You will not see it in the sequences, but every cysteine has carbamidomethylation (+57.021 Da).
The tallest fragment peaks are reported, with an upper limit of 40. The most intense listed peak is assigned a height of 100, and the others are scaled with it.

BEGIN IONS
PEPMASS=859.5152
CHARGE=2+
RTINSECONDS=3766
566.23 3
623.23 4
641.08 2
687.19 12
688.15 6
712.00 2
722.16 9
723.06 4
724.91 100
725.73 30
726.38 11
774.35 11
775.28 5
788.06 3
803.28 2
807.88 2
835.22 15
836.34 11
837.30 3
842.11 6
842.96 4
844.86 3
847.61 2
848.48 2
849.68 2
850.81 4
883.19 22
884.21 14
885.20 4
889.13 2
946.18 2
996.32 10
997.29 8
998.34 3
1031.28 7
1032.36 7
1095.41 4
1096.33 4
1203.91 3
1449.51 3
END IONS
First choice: VAVPAGQVLPVPSGVSLK
Confidence: 90%
Modifications: none; Formula: C79H136N20O22; Theoretical neutral mass: 1717.0138 Da; Bonds covered: 6 of 17; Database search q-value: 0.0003; Observed mass: 1717.016 Da; Residues the ladder does not order: V1-A2, P4-Q7, P10-V11, P12-K18
Annotation: 724.91 y15²⁺, 883.19 y9, 835.22 b9, 884.21 y9 13C, 687.19 y7, 774.35 y16²⁺, 996.32 y10, 722.16 b8, 1031.28 b11, 688.15 y7 13C, 1095.41 y11, 623.23 b7, 723.06 b8 13C

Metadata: The proteins were cleaved with trypsin. The data were collected using CID fragmentation. Fragment m/z values are accurate only to about 0.5.